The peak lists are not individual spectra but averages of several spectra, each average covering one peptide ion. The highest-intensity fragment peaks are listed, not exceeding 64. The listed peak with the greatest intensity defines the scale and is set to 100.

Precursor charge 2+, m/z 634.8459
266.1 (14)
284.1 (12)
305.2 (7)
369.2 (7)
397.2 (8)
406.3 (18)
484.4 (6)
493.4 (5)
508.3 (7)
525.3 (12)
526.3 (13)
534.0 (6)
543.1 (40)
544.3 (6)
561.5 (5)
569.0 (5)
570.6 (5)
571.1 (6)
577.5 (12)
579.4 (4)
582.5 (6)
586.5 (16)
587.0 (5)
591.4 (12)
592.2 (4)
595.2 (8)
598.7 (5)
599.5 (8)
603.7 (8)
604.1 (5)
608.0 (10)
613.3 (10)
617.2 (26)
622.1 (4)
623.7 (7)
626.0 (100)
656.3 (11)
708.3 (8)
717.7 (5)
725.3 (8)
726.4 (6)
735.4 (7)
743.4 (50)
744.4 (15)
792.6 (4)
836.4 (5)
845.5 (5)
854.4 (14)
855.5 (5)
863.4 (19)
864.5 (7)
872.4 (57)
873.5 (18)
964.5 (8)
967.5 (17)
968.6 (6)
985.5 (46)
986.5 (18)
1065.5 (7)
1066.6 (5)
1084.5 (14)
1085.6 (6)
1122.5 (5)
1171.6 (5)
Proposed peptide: PSVLESIHTTGK
How sure: confident
Competing matches: none
Bond coverage: 10 of 11 | Protein's organism: Schizosaccharomyces pombe
Peaks accounted for: 266.1 = b3-H2O, 284.1 = b3, 305.2 = y3, 369.2 = a4, 397.2 = b4, 406.3 = y4, 493.4 = y9(2+), 508.3 = b5-H2O, 525.3 = y5-H2O, 526.3 = b5, 543.1 = y5 or y10(2+), 577.5 = y11-H2O(2+), 586.5 = y11(2+), 595.2 = b6-H2O, 613.3 = b6, 626.0 = prec-H2O(2+), 656.3 = y6, 708.3 = b7-H2O, 725.3 = y7-H2O, 743.4 = y7, 744.4 = y7 iso1, 845.5 = b8-H2O, 854.4 = y8-H2O, 855.5 = y8-H2O iso1, 863.4 = b8, 864.5 = b8 iso1, 872.4 = y8, 873.5 = y8 iso1, 964.5 = b9, 967.5 = y9-H2O, 968.6 = y9-H2O iso1, 985.5 = y9, 986.5 = y9 iso1, 1065.5 = b10, 1084.5 = y10, 1085.6 = y10 iso1, 1122.5 = b11, 1171.6 = y11

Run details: The sample originates from Schizosaccharomyces pombe. MS2 fragmentation method: CID. Fragment masses are of low resolution, good to about 0.5 m/z.